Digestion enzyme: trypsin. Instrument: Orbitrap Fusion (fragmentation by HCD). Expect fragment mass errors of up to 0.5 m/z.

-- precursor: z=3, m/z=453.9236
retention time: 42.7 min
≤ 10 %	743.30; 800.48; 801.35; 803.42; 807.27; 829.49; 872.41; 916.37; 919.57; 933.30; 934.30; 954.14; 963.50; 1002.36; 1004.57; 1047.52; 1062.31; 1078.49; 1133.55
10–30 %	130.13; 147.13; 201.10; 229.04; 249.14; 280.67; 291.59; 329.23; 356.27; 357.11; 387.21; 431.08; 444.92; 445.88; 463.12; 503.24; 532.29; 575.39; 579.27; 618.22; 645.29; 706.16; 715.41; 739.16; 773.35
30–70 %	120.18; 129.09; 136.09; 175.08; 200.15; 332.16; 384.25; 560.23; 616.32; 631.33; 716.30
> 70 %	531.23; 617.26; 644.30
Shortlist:
1. RNIFLVGPMGAGK: 99%
PTMs: none; Precursor error: -0.2 ppm; Share of listed intensity explained: 64%; Cleavages seen: 10 of 12; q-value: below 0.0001
Peak identities: 120.18 is Imm-F; 129.09 is a1 or y1-H2O; 136.09 is b2++; 147.13 is y1; 280.67 is y6++; 332.16 is y4; 356.27 is a3; 384.25 is b3; 463.12 is y5; 503.24 is a4; 531.23 is b4; 532.29 is b4 isotope; 560.23 is y6; 579.27 is b11++; 616.32 is a5; 617.26 is y7; 618.22 is y7 isotope; 644.30 is b5; 645.29 is b5 isotope; 716.30 is y8; 743.30 is b6; 800.48 is b7; 801.35 is b7 isotope; 829.49 is y9